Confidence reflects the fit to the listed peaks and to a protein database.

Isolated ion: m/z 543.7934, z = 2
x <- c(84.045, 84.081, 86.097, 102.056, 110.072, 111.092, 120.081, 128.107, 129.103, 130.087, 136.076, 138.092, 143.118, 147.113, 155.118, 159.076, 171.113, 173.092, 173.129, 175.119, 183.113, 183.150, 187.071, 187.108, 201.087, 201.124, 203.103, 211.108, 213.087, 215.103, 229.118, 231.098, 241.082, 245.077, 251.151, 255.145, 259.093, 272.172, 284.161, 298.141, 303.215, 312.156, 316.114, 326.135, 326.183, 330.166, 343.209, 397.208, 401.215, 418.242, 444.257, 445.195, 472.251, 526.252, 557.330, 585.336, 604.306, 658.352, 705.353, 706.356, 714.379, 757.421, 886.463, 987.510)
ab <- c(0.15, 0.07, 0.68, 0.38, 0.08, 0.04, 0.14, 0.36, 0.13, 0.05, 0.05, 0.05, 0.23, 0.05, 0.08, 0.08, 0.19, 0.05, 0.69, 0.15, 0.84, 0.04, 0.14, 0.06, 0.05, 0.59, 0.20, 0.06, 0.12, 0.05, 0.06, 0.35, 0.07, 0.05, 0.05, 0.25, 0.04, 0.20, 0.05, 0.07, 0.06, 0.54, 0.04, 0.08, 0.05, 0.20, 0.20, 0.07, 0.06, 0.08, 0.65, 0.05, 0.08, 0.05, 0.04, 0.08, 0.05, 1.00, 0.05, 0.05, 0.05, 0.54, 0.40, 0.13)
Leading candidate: VTEVDVTAPR
Confidence: 99%
Theoretical neutral mass: 1085.5717 Da
Precursor error: +0.5 ppm
Intensity explained: 69%
From protein: Pdgfa associated protein 1a (pdap1a, A0A8P4GKW8)
Location: 83-92
Species: Dicentrarchus labrax
Residues whose order the peaks leave open: D5-V6
Annotated peaks:
658.352	y6
183.113	b2-H2O
173.129	a2
444.257	y4
201.124	b2
312.156	b3-H2O
757.421	y7
886.463	y8
102.056	Imm-E
231.098	internal TE
255.145	y2-NH3
343.209	y3
330.166	b3
203.103	internal TE-CO
272.172	y2
84.045	Imm-E-H2O
175.119	y1
987.510	y9
213.087	internal TE-H2O
187.108	internal VD-CO
229.118	internal EV
211.108	internal EV-H2O
215.103	internal VD
445.195	internal TEVD
173.092	internal TA
326.183	y3-NH3
526.252	b5-H2O

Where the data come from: Sampled organism(s): Dicentrarchus labrax. Experimental condition: material: liver; time: 85 days of feeding. Digestion enzyme: trypsin. Acquisition instrument: Q Exactive.